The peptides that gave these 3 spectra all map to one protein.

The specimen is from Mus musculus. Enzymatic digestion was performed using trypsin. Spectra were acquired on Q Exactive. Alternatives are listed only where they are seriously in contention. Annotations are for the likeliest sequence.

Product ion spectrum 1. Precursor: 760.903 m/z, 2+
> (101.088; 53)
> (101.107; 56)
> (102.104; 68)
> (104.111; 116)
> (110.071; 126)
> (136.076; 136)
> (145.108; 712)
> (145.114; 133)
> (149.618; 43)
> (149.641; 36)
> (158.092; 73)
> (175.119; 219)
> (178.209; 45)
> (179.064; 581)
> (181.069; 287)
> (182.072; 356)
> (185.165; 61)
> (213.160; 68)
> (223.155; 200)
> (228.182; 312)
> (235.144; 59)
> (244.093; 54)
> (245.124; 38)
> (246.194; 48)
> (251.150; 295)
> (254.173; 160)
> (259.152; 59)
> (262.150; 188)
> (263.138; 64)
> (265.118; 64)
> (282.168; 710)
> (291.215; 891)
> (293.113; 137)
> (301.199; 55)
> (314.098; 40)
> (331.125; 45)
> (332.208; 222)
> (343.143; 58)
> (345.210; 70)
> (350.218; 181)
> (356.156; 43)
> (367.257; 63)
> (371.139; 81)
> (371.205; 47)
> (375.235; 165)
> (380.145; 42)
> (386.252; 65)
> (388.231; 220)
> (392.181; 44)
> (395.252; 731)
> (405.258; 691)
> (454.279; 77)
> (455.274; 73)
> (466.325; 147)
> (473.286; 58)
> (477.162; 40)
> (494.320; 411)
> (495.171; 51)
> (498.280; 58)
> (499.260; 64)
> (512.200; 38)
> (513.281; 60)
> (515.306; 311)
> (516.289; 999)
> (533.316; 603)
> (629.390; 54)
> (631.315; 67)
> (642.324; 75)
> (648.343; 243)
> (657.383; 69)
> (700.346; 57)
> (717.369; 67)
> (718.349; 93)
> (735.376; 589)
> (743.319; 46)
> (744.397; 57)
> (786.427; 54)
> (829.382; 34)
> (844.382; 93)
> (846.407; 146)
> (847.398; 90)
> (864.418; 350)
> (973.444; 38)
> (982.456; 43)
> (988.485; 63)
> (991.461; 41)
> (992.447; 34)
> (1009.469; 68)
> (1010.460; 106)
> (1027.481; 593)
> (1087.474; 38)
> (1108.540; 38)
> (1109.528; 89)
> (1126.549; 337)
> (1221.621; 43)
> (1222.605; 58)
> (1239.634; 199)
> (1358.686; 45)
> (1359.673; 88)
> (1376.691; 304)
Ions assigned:
- y(1), 291.215
- y(2), 405.258
- y(3), 533.316
- y(4), 648.343
- y(5), 735.376
- y(6), 864.418
- y(7), 1027.481
- y(8), 1126.549
- y(9), 1239.634
- b(1), 282.168
- b(2), 395.252
- b(3), 494.320
- b(4), 657.383
- b(5), 786.427
- b(7), 988.485
- y(2)-NH3, 388.231
- y(3)-H2O, 515.306
- y(3)-NH3, 516.289
- y(4)-NH3, 631.315
- y(5)-H2O, 717.369
- y(5)-NH3, 718.349
- y(6)-H2O, 846.407
- y(6)-NH3, 847.398
- y(7)-H2O, 1009.469
- y(7)-NH3, 1010.460
- y(8)-H2O, 1108.540
- y(8)-NH3, 1109.528
- y(9)-H2O, 1221.621
- y(9)-NH3, 1222.605
- a(1), 254.173
- a(2), 367.257
- a(3), 466.325
- a(4), 629.390
- internal LV-CO, 185.165
- internal LV, 213.160
- internal VY-CO, 235.144
- internal DQ, 244.093
- internal VY, 263.138
- internal YE-CO, 265.118
- internal YE, 293.113
- internal SDQ, 331.125
- internal YES, 380.145
- internal VYE, 392.181
- internal YESD, 495.171
- imm(H), 110.071
- imm(Y), 136.076
- whole tag, 145.108
Rank 1: (itraq4)-HLVYESDQNK(itraq4) (confidence 99%)

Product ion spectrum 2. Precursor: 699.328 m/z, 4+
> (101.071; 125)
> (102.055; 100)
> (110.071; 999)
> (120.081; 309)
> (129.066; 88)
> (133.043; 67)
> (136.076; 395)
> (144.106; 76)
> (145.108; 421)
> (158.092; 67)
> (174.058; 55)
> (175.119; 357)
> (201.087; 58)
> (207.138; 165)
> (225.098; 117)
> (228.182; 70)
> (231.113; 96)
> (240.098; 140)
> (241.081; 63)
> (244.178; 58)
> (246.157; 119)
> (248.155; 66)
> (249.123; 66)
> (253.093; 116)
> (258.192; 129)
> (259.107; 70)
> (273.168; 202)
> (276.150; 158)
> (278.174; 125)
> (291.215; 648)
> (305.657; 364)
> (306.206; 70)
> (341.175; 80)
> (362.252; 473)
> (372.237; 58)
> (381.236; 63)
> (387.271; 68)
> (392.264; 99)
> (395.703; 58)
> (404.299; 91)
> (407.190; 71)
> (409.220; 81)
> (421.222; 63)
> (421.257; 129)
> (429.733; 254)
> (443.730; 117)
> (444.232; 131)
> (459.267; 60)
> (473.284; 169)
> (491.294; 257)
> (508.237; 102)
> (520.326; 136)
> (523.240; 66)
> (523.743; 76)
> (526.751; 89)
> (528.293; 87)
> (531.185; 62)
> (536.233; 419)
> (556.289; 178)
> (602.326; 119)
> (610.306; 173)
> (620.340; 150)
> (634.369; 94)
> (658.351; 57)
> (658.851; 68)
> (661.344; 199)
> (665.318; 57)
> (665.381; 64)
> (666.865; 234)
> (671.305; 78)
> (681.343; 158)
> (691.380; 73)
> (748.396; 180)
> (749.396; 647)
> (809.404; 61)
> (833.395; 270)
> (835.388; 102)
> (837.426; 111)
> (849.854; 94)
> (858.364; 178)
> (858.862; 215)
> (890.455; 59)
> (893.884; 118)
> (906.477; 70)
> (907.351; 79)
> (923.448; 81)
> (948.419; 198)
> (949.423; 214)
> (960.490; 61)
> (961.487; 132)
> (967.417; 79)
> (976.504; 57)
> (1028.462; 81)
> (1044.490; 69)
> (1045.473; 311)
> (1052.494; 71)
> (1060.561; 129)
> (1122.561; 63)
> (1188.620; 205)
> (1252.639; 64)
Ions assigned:
- y(1), 291.215
- y(2), 362.252
- y(3), 491.294
- y(4), 620.340
- y(5), 691.380
- y(6), 748.396
- b(1), 244.178
- b(2), 381.236
- b(4), 610.306
- b(4) 2+, 305.657
- b(5), 681.343
- b(5) 2+, 341.175
- b(6), 809.404
- b(7), 923.448
- b(13) 2+, 858.364
- b(14) 2+, 893.884
- b(15) 2+, 967.417
- y(3)-H2O, 473.284
- y(4)-H2O, 602.326
- b(8)-H2O, 1052.494
- b(8)-H2O 2+, 526.751
- b(13)-NH3 2+, 849.854
- internal DYDH, 531.185
- imm(Q), 101.071
- imm(E), 102.055
- imm(H), 110.071
- imm(F), 120.081
- imm(Y), 136.076
- whole tag, 145.108
- b(13) 2+ isotope, 858.862
Rank 1: (itraq4)-VHNDAQNFDYDHDAFLGAEEAK(itraq4) (confidence 99%)

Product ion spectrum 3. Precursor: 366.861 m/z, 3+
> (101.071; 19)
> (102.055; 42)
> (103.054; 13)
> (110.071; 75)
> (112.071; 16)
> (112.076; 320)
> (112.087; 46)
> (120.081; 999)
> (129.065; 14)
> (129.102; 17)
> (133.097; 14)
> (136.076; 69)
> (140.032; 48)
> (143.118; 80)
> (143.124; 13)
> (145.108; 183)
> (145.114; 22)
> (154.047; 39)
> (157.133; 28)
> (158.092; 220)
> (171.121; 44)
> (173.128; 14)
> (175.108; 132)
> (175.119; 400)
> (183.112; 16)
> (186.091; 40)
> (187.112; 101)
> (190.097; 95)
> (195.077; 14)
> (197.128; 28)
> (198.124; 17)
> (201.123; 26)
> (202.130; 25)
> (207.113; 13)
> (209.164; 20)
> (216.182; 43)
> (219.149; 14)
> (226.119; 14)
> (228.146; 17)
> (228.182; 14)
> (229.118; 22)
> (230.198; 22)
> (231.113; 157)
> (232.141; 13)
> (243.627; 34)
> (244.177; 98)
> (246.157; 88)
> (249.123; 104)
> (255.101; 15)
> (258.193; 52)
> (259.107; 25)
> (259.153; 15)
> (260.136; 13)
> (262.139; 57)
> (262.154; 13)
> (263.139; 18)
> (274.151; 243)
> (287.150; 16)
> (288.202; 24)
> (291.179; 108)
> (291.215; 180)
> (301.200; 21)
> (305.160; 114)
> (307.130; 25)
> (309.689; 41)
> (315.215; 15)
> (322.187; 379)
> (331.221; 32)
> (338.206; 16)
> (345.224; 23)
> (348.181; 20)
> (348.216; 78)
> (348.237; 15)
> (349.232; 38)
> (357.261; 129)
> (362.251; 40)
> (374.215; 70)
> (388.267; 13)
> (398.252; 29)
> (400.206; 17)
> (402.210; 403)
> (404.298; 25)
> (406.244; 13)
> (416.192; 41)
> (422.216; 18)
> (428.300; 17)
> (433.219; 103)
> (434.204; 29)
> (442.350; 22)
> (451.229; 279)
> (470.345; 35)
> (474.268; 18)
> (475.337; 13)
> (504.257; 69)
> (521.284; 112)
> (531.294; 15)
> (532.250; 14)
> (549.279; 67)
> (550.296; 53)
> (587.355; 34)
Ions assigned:
- y(1), 175.119
- y(2), 322.187
- y(3), 451.229
- y(3) 2+, 226.119
- y(4), 550.296
- b(1), 274.151
- b(2), 402.210
- b(3), 549.279
- y(1)-NH3, 158.092
- y(2)-NH3, 305.160
- y(3)-H2O, 433.219
- y(3)-NH3, 434.204
- b(3)-NH3, 532.250
- a(1), 246.157
- a(2), 374.215
- a(3), 521.284
- internal VE-CO, 201.123
- internal VE, 229.118
- imm(Q), 101.071
- imm(E), 102.055
- imm(R-NH3), 112.087
- imm(F), 120.081
- whole tag, 145.108
Rank 1: (itraq4)-EQFVEFR (confidence 99%)

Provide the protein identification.
Calumenin (Calu, O35887).

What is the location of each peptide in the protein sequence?
VHNDAQNFDYDHDAFLGAEEAK (38-59), EQFVEFR (235-241), HLVYESDQNK (272-281).

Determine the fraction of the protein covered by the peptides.
39 of the 315 residues, or 12%.